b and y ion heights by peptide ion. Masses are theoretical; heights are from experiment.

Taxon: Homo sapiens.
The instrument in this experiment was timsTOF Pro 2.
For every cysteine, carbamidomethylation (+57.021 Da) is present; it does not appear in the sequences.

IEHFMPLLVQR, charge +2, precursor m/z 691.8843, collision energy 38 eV
<303.178, 19> [y2], <380.193, 45> [b3], <402.246, 39> [y3], <515.330, 31> [y4], <527.261, 74> [b4]
<628.414, 25> [y5], <658.302, 54> [b5], <725.467, 100> [y6], <755.354, 28> [b6], <856.507, 95> [y7]
<1003.576, 71> [y8], <1140.635, 34> [y9], <1208.650, 26> [b10], <1269.677, 31> [y10]

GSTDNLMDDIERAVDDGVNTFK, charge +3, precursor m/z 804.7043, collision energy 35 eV
<361.135, 71> [b4], <497.746, 64> [y9 2+], <509.272, 19> [y4], <588.262, 71> [b6], <608.340, 45> [y5]
<611.315, 100> [y11 2+], <665.362, 52> [y6], <675.836, 66> [y12 2+], <709.814, 93> [b13 2+], <719.303, 49> [b7]
<732.378, 74> [y13 2+], <759.349, 65> [b14 2+], <780.389, 38> [y7], <789.892, 58> [y14 2+], <816.862, 72> [b15 2+]
<847.405, 80> [y15 2+], <895.416, 58> [y8], <912.925, 96> [y16 2+], <949.357, 35> [b9], <969.467, 78> [y17 2+]
<994.484, 36> [y9], <1026.489, 80> [y18 2+], <1062.441, 28> [b10], <1065.521, 27> [y10], <1084.002, 43> [y19 2+]
<1134.526, 56> [y20 2+]

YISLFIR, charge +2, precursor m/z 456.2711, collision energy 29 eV
<277.155, 1> [b2], <364.187, 2> [b3], <435.271, 4> [y3], <477.271, 1> [b4], <548.355, 16> [y4]
<624.339, 1> [b5], <635.388, 100> [y5]